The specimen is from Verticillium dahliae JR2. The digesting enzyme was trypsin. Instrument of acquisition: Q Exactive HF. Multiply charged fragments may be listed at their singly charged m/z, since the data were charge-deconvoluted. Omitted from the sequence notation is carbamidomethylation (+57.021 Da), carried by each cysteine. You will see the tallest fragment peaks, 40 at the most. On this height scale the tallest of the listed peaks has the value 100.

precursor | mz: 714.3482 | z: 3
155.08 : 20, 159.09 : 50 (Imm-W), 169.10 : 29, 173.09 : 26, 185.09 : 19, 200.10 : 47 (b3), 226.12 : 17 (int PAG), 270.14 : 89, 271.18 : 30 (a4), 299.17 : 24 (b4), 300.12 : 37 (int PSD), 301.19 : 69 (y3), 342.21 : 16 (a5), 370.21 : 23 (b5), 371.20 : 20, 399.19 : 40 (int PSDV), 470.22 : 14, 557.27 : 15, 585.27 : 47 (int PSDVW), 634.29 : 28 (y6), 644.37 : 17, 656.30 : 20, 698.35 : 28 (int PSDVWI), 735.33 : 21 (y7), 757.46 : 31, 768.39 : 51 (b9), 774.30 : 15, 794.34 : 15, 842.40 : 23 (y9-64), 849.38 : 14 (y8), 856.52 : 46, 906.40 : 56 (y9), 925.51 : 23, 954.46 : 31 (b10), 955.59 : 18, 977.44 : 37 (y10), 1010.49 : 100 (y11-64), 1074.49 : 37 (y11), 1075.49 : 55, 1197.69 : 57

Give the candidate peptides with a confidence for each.
AGAVAPSDVWIPAGNTGM[+15.9949]EPGK (confidence 99%)

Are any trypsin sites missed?
No missed sites.